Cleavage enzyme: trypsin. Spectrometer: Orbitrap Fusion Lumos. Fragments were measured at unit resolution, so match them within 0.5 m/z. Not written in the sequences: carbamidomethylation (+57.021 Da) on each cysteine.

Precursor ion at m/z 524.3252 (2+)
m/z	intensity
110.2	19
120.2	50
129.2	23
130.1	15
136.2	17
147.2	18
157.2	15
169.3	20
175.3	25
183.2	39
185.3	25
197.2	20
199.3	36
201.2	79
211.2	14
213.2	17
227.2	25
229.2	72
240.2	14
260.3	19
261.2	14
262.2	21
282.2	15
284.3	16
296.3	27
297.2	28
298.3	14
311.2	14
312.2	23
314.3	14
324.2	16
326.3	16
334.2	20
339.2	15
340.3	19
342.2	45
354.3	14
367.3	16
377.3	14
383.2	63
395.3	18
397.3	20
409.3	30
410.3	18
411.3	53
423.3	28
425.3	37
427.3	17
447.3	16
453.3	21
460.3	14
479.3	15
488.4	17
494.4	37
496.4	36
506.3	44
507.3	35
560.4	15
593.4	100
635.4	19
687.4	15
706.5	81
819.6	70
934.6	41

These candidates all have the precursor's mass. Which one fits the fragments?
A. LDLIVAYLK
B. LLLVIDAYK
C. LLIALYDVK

LDLIVAYLK, candidate A.

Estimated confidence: very high
Ion assignments:
* 593.4 = y5
* 706.5 = y6
* 201.2 = a2
* 229.2 = b2
* 819.6 = y7
* 342.2 = b3
* 934.6 = y8
* 494.4 = y4
* 423.3 = y3
* 297.2 = y5++
* 129.2 = y1-H2O
* 260.3 = y2
* 147.2 = y1
* 427.3 = a4
* 136.2 = imm. Y
* 324.2 = b3-H2O
* 211.2 = b2-H2O
* 314.3 = a3